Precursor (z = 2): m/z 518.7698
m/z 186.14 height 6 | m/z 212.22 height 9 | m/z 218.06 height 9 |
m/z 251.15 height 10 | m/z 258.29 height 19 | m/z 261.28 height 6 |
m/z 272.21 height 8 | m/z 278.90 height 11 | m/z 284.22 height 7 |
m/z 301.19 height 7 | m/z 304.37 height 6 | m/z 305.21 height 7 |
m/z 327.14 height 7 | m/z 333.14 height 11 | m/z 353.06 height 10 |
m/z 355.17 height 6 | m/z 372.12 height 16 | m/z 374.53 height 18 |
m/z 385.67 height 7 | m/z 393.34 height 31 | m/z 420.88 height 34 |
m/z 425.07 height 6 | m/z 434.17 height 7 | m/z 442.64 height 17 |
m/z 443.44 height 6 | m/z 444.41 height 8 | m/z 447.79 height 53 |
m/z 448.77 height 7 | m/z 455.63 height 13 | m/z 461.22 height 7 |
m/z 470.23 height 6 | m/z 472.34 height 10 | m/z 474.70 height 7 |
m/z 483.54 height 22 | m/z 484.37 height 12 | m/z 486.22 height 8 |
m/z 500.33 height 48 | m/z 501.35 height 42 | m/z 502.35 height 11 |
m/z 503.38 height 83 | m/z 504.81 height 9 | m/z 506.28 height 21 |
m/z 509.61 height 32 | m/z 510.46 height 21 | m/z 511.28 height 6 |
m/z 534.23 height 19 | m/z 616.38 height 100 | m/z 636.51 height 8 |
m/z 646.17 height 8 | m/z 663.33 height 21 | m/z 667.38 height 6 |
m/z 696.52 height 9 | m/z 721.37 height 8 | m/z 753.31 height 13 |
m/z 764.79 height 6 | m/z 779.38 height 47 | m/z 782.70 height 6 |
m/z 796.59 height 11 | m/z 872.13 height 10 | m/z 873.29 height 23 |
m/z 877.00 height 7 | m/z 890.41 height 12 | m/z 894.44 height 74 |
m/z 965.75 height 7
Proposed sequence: AADYIENLK
ID confidence: 99%
Next best: none
Mods: none
Chemical formula: C46H73N11O16
Mass error: +1.3 ppm
Explained intensity: 45%
Species: Anaerotignum neopropionicum
Observed mass: 1035.525 Da
Peak annotations: [(616.38, "y5"), (503.38, "y4"), (894.44, "y7"), (447.79, "y7++"), (779.38, "y6"), (509.61, "precursor-H2O++"), (483.54, "y8++"), (506.28, "a5"), (663.33, "b6"), (534.23, "b5"), (890.41, "b8"), (486.22, "y4-NH3")]

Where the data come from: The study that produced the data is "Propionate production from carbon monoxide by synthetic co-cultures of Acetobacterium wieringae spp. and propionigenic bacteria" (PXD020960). Species listed for the study: Acetobacterium wieringae and Anaerotignum neopropionicum DSM 3847. Proteins were cut into peptides with trypsin. MS/MS on LTQ Orbitrap, fragmentation by CID. Low-resolution MS/MS; allow 0.5 m/z on fragment masses.